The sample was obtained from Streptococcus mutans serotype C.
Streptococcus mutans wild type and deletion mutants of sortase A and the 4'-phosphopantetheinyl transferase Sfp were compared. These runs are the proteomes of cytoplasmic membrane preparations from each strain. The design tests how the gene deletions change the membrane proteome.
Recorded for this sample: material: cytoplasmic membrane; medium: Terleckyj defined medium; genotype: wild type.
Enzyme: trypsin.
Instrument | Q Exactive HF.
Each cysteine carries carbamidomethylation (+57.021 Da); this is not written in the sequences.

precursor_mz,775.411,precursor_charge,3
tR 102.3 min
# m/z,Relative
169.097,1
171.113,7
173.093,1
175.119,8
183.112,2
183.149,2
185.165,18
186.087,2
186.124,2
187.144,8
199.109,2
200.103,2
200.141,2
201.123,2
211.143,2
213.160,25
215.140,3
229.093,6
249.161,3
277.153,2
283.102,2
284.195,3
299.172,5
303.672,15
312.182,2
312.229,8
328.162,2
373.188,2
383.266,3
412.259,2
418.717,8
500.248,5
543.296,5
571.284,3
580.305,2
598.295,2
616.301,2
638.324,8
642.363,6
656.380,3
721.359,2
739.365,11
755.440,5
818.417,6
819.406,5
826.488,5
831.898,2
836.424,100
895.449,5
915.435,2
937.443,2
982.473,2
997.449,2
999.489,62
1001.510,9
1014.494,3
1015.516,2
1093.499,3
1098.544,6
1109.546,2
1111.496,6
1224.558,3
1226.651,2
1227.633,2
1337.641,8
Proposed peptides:
- VLVAQMLATANNVYPTSQTFR - 0.90
Monoisotopic mass: 2323.1995 Da
Matched intensity: 72%
Cleavages seen: 12 of 20
Protein match: Insulinase family protein (IGS65_007540, A0AAX1K1J2)
Protein positions: 39-59
Measured neutral mass: 2323.211 Da
Order not shown by the fragments: V1-L2, Q5-M6, T9-N12, S17-F20
Matched peaks: 171.113 int VA | 173.093 int AT | 175.119 y1 | 185.165 a2 | 186.087 int AN | 199.109 int PT | 200.103 int AQ | 213.160 b2 | 229.093 int NN | 284.195 int LVA | 299.172 int VAQ | 312.229 b3 | 328.162 int NNV | 373.188 int QML | 383.266 b4 | 418.717 y7^2 | 500.248 y8^2 | 598.295 y10-NH3^2 | 638.324 y5 | 642.363 b6 | 721.359 y6-H2O | 739.365 y6 | 755.440 b7 | 818.417 y7-H2O | 819.406 y7-NH3 | 826.488 b8 | 836.424 y7 | 999.489 y8 | 1226.651 b12